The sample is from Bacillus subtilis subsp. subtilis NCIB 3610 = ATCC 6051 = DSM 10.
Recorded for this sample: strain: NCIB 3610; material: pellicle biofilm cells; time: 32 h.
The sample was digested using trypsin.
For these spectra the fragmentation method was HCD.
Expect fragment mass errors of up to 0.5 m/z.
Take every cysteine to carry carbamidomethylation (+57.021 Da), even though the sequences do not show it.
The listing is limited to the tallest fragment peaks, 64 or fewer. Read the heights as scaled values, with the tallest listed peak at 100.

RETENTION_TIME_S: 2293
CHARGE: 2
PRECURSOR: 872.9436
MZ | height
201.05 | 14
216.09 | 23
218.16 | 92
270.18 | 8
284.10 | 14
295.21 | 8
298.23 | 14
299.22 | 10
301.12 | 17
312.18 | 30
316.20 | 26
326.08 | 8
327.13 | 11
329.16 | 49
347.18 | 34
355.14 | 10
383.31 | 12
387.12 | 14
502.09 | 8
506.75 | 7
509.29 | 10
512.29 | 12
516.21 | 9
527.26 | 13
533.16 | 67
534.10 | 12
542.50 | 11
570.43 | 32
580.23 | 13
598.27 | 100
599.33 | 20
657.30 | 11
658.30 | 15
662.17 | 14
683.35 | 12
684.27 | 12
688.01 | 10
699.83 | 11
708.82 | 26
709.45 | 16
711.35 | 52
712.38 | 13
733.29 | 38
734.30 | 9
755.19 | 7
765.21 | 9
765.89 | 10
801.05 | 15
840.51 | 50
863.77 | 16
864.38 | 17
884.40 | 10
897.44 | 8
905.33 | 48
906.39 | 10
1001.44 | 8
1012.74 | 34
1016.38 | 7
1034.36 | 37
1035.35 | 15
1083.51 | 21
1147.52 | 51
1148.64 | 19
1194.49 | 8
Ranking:
- GSALK[+70.0419]ALEGDAEWEAK (prob. 0.80)
- another sequence or form (prob. 0.20)
Neutral mass: 1743.873 Da
Fragment matches:
| m/z | ion |
|---|---|
| 201.05 | y2-NH3 |
| 216.09 | b3 |
| 218.16 | y2 |
| 301.12 | a4 |
| 329.16 | b4 |
| 347.18 | y3 |
| 506.75 | b10 2+ |
| 509.29 | b5-H2O |
| 516.21 | y4-NH3 |
| 527.26 | b5 |
| 533.16 | y4 |
| 534.10 | y4 13C |
| 580.23 | b6-H2O |
| 598.27 | b6 |
| 599.33 | b6 13C |
| 662.17 | y5 |
| 683.35 | a7 |
| 699.83 | b13 2+ or y12-H2O 2+ |
| 708.82 | y12 2+ |
| 711.35 | b7 |
| 712.38 | b7 13C |
| 733.29 | y6 |
| 734.30 | y6 13C |
| 801.05 | y14 2+ |
| 840.51 | b8 |
| 863.77 | precursor-H2O 2+ |
| 897.44 | b9 |
| 905.33 | y8 |
| 906.39 | y8 13C |
| 1016.38 | y9-H2O |
| 1034.36 | y9 |
| 1035.35 | y9 13C |
| 1083.51 | b11 |
| 1147.52 | y10 |
| 1148.64 | y10 13C |
| 1194.49 | b12-H2O |